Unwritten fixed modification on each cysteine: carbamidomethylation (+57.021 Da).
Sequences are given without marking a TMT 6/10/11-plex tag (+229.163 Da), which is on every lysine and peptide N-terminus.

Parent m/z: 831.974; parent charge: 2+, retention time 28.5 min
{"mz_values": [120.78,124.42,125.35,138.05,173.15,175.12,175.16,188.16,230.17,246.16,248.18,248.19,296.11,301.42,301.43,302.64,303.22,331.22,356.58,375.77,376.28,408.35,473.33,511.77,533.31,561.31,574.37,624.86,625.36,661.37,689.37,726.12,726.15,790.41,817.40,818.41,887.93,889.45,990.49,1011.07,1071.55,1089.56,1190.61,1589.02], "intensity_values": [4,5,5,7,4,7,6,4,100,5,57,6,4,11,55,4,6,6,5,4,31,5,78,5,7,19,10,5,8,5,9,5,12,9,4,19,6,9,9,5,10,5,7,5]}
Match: TTEQEATVTPK
Confidence: 99%
Molecular formula: C66[13C]8H125N15[15N]2O25
Theoretical neutral mass: 1661.9242 Da
Cleavages seen: 9 of 10
Source protein: Protein Shroom4 (Shroom4, Q1W617)
Taxon: Mus musculus
Observed mass: 1661.933 Da
Order not fixed by the main ion series: T2-E3
Fragment assignments:
tag ion 230.17
a1 303.22
b1 331.22
y1 376.28
y2 473.33
a3 533.31
b3 561.31
y3 574.37
a4 661.37
b4 689.37
a5 790.41
b5 818.41
b6 889.45
b7 990.49
b8-H2O 1071.55
b8 1089.56
b9 1190.61

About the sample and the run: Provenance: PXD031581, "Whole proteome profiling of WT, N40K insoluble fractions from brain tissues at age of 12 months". Sample organism: Mus musculus. Sample details: run type: fraction series; material: hippocampus; time: 12 months of age; extract: RIPA-insoluble fraction (8 M urea, 2% SDS); tmt mix: wild type and N40K transgenic; fraction: 28. The peptides come from proteins digested with trypsin. The spectra come from Q Exactive HF, and fragmentation was by HCD.